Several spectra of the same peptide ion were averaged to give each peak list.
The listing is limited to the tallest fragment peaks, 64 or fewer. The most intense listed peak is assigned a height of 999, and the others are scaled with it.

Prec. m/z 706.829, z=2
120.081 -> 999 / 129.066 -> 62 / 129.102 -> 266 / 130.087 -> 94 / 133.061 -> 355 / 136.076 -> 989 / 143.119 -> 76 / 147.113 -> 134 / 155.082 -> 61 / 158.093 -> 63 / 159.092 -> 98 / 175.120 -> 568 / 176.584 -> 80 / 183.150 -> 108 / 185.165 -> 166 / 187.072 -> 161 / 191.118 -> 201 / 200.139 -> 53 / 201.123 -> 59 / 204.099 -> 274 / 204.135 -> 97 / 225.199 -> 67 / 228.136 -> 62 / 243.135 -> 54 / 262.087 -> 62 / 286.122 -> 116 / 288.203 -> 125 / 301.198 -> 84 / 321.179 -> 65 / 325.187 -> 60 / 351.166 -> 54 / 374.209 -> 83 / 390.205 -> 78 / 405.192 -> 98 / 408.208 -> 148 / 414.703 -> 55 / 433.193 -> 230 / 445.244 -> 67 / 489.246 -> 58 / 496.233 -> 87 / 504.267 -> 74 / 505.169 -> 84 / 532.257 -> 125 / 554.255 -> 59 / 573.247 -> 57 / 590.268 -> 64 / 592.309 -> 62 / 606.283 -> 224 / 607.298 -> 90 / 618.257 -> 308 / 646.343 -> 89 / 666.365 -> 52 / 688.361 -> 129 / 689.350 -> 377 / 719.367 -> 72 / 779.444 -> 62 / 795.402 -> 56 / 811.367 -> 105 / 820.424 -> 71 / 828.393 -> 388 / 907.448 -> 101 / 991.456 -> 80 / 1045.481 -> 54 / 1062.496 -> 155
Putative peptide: M(+15.99)NENLPLYAFAN 99%
Modifications: oxidation on M1
Chemical formula: C63H93N15O20S
Share of listed intensity explained: 48%
Taxon: Escherichia coli
Peak labels:
133.061: y_1
204.099: y_2
351.166: y_3
795.402: y_7
262.087: b_2
505.169: b_4
618.257: b_5
828.393: b_7
991.456: b_8
1062.496: b_9
187.072: y_2-NH3
554.255: b_5-CH4SO
811.367: b_7-NH3
1045.481: b_9-NH3
590.268: a_5
200.139: internal NL-CO
228.136: internal NL
325.187: internal NLP
374.209: internal PLY
445.244: internal PLYA
592.309: internal PLYAF
120.081: imm(F)
136.076: imm(Y)

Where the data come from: This sample is of Escherichia coli origin. Which fragmentation method? HCD.